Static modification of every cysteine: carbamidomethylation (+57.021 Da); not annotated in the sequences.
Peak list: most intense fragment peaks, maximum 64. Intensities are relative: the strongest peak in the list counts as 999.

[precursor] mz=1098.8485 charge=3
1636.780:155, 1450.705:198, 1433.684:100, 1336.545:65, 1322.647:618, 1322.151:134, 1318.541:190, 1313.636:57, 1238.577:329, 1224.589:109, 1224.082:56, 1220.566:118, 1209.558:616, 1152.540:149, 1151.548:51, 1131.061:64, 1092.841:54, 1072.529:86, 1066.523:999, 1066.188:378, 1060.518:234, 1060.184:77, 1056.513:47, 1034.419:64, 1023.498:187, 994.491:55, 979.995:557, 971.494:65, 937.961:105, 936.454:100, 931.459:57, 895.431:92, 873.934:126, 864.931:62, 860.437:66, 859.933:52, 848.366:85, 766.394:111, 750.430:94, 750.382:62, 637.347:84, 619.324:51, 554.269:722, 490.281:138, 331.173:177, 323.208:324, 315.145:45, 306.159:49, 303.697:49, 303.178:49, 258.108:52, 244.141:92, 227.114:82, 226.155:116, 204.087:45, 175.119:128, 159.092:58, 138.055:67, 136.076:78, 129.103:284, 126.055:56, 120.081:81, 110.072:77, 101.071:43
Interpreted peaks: 175.12 is y1 +R, 306.16 is y2 +M, 490.28 is y4 +AL, 619.32 is y5 +E, 766.39 is y6 +F, 895.43 is y7 +E, 1023.50 is y8 +Q, 1152.54 is y9 +E, 1209.56 is y10 +G, 1322.65 is y11 +I, 1450.71 is y12 +Q, 1636.78 is y13 +W, 931.46 is y15^2 +PK, 980.00 is y16^2 +P, 1131.06 is y20^2, 1224.08 is y22^2 +GE, 1322.15 is y24^2 +PV, 244.14 is b2 +SR, 331.17 is b3 +S, 848.37 is b8, 1034.42 is b10 +GE, 1336.55 is b14, 1433.68 is y12-NH3, 971.49 is y16-NH3^2, 1313.64 is y24-NH3^2, 227.11 is b2-NH3, 554.27 is b6-H3PO4, 750.38 is b8-H3PO4, 936.45 is b10-H3PO4, 1151.55 is b13-H3PO4, 1238.58 is b14-H3PO4, 1318.54 is b14-H2O, 873.93 is b18-H3PO4^2, 937.96 is b19-H3PO4^2, 994.49 is b20-H3PO4^2, 303.18 is a3, 1066.19 is p-H3PO4^3, 1092.84 is p-H2O^3, 226.16 is internal-PK, 258.11 is internal-EQ, 315.15 is internal-WQ, 323.21 is internal-PPK, 637.35 is internal-PPKWQ, 750.43 is internal-PPKWQI, 101.07 is Q immonium, 120.08 is F immonium, 159.09 is W immonium, 1066.52 is p-H3PO4^3 isotope, 1224.59 is y22^2 isotope
Proposed sequence: SRSPGS[Phospho]PVGEGTGSPPKWQIGEQEFEALMR
Chance of being right: 80%
Runners-up: SRS[Phospho]PGSPVGEGTGSPPKWQIGEQEFEALMR [15%]
Taxon: Homo sapiens
Observed mass: 3293.524 Da

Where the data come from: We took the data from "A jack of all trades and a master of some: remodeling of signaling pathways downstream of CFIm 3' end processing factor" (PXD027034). Source organism: Homo sapiens. The sample: material: cultured cells (cell line). Data acquired on Q Exactive HF.